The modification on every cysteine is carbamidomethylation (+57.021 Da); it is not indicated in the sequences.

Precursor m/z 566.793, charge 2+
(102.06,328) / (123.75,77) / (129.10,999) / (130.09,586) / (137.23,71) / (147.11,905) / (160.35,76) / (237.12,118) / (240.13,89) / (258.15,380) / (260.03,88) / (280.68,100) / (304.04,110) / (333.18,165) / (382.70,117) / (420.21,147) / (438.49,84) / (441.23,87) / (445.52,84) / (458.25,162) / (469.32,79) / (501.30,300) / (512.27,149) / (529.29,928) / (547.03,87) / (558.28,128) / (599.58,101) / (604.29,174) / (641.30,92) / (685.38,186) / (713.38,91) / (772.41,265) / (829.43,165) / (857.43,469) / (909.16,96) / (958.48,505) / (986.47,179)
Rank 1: RMGLAPSSGEK, probability 0.99
Share of listed intensity explained: 80%
Bonds covered: 6 of 10
Protein match: E3 ubiquitin-protein ligase DTX3L (Dtx3l, Q3UIR3)
Location: 513-523
Organism: Mus musculus
Stretches of unproven order: R1-L4, P6-S7
Peak annotations: 147.11 y1; 333.18 y3; 420.21 y4; 604.29 y6; 458.25 b4; 529.29 b5; 713.38 b7; 857.43 b9; 986.47 b10; 129.10 y1-H2O; 130.09 y1-NH3; 258.15 y2-H2O; 441.23 b4-NH3; 512.27 b5-NH3; 501.30 a5; 685.38 a7; 829.43 a9; 958.48 a10; 558.28 p-NH3++; 102.06 imm(E)

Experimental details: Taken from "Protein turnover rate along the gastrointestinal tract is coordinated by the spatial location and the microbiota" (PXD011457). The sample was taken from Mus musculus. Conditions of this sample: fraction: SAX fraction pH 11. Peptides were generated by digestion with trypsin. Fragmentation used: HCD.